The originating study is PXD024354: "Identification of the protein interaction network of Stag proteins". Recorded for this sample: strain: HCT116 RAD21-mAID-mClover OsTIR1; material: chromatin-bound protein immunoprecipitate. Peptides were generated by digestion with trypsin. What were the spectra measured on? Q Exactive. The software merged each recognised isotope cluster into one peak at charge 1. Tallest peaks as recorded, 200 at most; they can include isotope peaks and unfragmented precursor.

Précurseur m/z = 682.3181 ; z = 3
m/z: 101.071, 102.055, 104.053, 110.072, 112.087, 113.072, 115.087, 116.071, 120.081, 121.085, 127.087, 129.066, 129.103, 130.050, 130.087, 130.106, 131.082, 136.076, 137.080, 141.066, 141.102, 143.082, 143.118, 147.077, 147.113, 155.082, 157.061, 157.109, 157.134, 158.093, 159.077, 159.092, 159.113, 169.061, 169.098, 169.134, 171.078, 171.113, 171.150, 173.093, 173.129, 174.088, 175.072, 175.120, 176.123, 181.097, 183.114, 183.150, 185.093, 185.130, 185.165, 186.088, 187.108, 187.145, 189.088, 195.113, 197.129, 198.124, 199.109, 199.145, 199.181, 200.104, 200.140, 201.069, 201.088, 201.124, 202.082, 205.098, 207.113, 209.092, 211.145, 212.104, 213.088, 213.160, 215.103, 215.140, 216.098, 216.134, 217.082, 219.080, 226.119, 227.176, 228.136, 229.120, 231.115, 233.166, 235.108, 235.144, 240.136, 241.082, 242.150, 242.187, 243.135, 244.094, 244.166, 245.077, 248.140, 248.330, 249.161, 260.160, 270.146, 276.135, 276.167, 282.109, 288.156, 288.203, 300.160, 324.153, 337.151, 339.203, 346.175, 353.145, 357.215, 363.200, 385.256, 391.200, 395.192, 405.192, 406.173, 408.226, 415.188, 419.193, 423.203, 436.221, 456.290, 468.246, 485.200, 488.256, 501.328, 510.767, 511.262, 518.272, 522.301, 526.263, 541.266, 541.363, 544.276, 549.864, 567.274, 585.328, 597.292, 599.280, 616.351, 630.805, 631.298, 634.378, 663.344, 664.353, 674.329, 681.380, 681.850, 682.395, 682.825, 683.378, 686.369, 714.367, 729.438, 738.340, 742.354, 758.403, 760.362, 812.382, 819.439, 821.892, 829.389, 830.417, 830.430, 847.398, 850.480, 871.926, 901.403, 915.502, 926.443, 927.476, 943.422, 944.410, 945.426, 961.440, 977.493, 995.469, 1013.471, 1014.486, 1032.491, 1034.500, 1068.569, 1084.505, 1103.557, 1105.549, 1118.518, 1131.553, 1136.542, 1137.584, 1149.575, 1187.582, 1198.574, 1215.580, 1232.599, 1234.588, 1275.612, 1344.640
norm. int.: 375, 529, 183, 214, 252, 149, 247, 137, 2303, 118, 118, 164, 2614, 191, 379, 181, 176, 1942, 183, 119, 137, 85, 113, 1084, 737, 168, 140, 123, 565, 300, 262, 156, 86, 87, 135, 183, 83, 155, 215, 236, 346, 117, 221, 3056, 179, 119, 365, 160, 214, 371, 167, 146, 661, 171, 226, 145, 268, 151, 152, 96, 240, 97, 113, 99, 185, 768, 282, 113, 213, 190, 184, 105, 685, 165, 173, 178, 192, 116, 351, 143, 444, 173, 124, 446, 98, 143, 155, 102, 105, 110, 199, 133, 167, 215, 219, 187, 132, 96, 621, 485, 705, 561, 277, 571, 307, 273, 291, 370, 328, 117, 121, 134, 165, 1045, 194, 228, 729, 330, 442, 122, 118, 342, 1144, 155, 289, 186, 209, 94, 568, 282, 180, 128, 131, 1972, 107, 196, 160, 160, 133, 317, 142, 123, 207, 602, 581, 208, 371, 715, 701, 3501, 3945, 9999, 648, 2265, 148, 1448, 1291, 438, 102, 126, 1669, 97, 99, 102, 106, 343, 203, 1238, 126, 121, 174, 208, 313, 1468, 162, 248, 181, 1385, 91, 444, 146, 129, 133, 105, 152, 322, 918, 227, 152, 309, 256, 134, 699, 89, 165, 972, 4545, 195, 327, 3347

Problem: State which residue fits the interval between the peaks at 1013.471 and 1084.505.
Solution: A residue mass of 71.037, that of alanine (A), matches the observed gap of 71.034.

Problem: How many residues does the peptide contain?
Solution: A total of 18 residues.

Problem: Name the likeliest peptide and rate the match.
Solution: KLDVEEPDSANSSFYSTR (prob. 99%)

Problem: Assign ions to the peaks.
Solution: 175.120 (y1 +R) | 276.167 (y2 +T) | 363.200 (y3 +S) | 526.263 (y4 +Y) | 760.362 (y6 +SF) | 847.398 (y7 +S) | 961.440 (y8 +N) | 1032.491 (y9 +A) | 242.187 (b2 +KL) | 357.215 (b3 +D) | 456.290 (b4 +V) | 585.328 (b5 +E) | 714.367 (b6 +E) | 926.443 (b8 +PD) | 1013.471 (b9 +S) | 1084.505 (b10 +A) | 1198.574 (b11 +N) | 157.109 (y1-H2O) | 158.093 (y1-NH3) | 346.175 (y3-NH3) | 742.354 (y6-H2O) | 829.389 (y7-H2O) | 943.422 (y8-H2O) | 944.410 (y8-NH3) | 339.203 (b3-H2O) | 995.469 (b9-H2O) | 686.369 (a6) | 485.200 (SSFY internal) | 102.055 (Imm-E) | 112.087 (Imm-R-NH3) | 120.081 (Imm-F) | 136.076 (Imm-Y) | 121.085 (Imm-F+i) | 137.080 (Imm-Y+i) | 176.123 (y1+i)

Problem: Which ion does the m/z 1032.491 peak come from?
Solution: At m/z 1032.491 the ion is y9, which denotes the last 9 residues (ANSSFYSTR), charge 1+.

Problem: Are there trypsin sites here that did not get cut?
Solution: Missed after K1; count 1.

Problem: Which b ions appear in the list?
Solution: b2, b3, b4, b5, b6, b8, b9, b10 and b11.

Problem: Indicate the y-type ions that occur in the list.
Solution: y1, y2, y3, y4, y6, y7, y8 and y9.